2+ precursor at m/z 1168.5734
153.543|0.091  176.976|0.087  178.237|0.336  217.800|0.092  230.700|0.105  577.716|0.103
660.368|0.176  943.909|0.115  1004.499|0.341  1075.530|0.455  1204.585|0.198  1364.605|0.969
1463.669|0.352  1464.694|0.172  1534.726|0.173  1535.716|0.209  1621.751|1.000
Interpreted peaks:
y16	1621.751
y13	1364.605
y11	1075.530
y14	1463.669
y10	1004.499
y15 isotope	1535.716
y12	1204.585
y6	660.368
y15	1534.726
First choice: ISSINSLSAVC[+57.0215]EATGADVSEVAR
Est. probability: 0.90
Chemical formula: C95H162N28O38S
Theoretical neutral mass: 2335.1326 Da
Cleavages seen: 8 of 22
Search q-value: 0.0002
Order taken from the database: I1-L7, T14-D17, V18-R23

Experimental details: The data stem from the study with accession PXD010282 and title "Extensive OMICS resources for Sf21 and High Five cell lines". The study covers Spodoptera frugiperda and Trichoplusia ni. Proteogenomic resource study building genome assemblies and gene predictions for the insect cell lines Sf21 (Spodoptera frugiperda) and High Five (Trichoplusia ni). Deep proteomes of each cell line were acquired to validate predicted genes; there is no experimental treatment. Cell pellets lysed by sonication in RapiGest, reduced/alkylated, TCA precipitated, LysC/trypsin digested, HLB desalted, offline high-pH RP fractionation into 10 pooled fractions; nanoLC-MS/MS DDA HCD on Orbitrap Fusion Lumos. Sample details: strain: High Five; material: cells; extract: tryptic peptides, high pH reversed-phase prefractionated; method: MaxQuant Andromeda peak list, HCD FTMS. Cleaved with trypsin. The software merged each recognised isotope cluster into one peak at charge 1.